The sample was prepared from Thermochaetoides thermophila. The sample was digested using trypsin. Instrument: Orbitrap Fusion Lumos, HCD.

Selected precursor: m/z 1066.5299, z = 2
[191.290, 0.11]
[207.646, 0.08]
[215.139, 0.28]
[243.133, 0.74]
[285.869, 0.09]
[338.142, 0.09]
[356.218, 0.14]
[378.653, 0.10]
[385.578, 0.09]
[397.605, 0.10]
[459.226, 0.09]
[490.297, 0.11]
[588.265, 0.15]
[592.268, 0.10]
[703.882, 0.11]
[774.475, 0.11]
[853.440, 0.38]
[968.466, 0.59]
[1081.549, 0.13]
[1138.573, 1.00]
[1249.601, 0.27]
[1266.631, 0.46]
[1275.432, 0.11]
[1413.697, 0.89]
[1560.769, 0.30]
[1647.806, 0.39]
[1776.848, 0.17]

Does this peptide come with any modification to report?
No modifications to list.

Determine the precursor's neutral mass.
Neutral mass: 2131.045 Da; formula: (m/z − 1.00728) × 2.

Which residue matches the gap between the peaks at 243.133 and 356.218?
Peak-to-peak difference 113.085; matches leucine or isoleucine (L/I), residue mass 113.084.

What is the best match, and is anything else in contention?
{"IEIESFFQGIDFSETLTR": "99%"}

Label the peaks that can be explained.
a2 at 215.139; b2 at 243.133; b3 at 356.218; y4 at 490.297; y7 at 853.440; y8 at 968.466; y9 at 1081.549; y10 at 1138.573; y11-NH3 at 1249.601; y11 at 1266.631; y12 at 1413.697; y13 at 1560.769; y14 at 1647.806; y15 at 1776.848